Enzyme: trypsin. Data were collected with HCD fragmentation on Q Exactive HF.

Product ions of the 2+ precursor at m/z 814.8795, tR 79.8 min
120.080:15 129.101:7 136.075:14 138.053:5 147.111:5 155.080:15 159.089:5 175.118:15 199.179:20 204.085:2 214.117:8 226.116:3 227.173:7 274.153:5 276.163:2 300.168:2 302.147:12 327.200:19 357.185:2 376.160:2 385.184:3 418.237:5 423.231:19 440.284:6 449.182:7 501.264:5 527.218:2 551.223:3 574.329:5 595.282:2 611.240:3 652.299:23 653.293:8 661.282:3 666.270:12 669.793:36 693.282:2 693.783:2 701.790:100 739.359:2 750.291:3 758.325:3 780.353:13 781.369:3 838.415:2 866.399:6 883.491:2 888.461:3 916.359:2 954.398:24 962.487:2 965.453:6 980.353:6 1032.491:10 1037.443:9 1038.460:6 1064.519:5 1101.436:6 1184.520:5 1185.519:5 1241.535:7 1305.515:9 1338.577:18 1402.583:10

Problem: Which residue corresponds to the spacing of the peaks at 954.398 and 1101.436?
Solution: Gap 147.038: methionine (M) with oxidation, residue mass 147.035.

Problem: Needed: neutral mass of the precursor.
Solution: 1627.744 Da; that is (m/z − 1.00728) times 2.

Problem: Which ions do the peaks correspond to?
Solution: 175.12 is y1 +R | 276.16 is y2 +T | 423.23 is y3 +F | 595.28 is y5 +GD | 652.30 is y6 +G | 780.35 is y7 +Q | 954.40 is y8 +C[+71.0371] | 1101.44 is y9 +M[+15.9949] | 551.22 is y9^2 | 1305.52 is y11 +GF | 1402.58 is y12 +P | 701.79 is y12^2 | 758.33 is y13^2 +I | 227.17 is b2 +II | 1037.44 is y9-64 | 1338.58 is y12-64 | 669.79 is y12-64^2 | 693.28 is y12-17^2 | 199.18 is a2 | 155.08 is internal PG | 302.15 is internal PGF | 449.18 is internal PGFM[+15.9949] | 120.08 is imm F | 693.78 is y12-17^2+i

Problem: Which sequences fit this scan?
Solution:
  IIPGFM[+15.9949]C[+71.0371]QGGDFTR [99%]

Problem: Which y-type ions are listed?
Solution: y1, y2, y3, y5, y6, y7, y8, y9, y11, y12 and y13.

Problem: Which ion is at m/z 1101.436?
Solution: The peak at m/z 1101.436 comes from y9, that is, the last 9 residues (MCQGGDFTR), charge 1+.